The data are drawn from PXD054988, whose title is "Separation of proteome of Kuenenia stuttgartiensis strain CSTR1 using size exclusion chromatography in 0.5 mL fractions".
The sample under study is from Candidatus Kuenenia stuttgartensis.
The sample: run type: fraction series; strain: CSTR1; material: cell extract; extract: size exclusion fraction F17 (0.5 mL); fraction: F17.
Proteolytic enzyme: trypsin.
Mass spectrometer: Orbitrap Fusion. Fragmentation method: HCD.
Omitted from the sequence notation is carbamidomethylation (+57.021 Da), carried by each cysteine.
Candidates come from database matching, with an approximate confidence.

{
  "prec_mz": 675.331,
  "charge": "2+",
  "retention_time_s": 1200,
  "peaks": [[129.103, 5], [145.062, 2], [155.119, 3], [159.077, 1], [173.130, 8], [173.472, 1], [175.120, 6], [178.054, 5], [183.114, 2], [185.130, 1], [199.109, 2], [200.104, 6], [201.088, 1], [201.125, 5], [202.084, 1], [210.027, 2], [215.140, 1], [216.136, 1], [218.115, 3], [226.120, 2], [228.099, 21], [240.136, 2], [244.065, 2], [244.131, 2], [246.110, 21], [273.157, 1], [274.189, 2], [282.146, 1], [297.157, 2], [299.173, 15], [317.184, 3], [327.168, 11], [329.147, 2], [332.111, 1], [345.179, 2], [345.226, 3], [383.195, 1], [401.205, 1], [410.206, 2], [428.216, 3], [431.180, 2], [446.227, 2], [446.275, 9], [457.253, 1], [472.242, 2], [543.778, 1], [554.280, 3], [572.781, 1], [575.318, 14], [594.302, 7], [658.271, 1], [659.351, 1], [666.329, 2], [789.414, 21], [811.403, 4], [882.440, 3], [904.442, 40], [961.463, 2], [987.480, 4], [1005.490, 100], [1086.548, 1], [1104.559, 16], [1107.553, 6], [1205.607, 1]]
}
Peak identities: b2 (145.06) | int GT (159.08) | int TV-CO (173.13) | y1 (175.12) | int TV-H2O (183.11) | int TV (201.13) | a3 (218.12) | b3-H2O (228.10) | b3 (246.11) | y2 (274.19) | a4 (317.18) | b4-H2O (327.17) | int TDD (332.11) | b4 (345.18) | y3 (345.23) | int VETA (401.21) | b5-H2O (428.22) | int VTDD (431.18) | b5 (446.23) | y4 (446.28) | y10-H2O^2 (543.78) | y5 (575.32) | y11-H2O^2 (594.30) | b7-H2O (658.27) | prec-H2O^2 (666.33) | y7 (789.41) | y8 (904.44) | y9-H2O (987.48) | y9 (1005.49) | y10-H2O (1086.55) | y10 (1104.56) | y11 (1205.61)
Best match: SGTVTDDVETAVR - confident
Modifications: none
Formula: C54H92N16O24
Share of listed intensity explained: 79%
Precursor neutral mass: 1348.647 Da
Order not fixed by the main ion series: S1-G2, D7-V8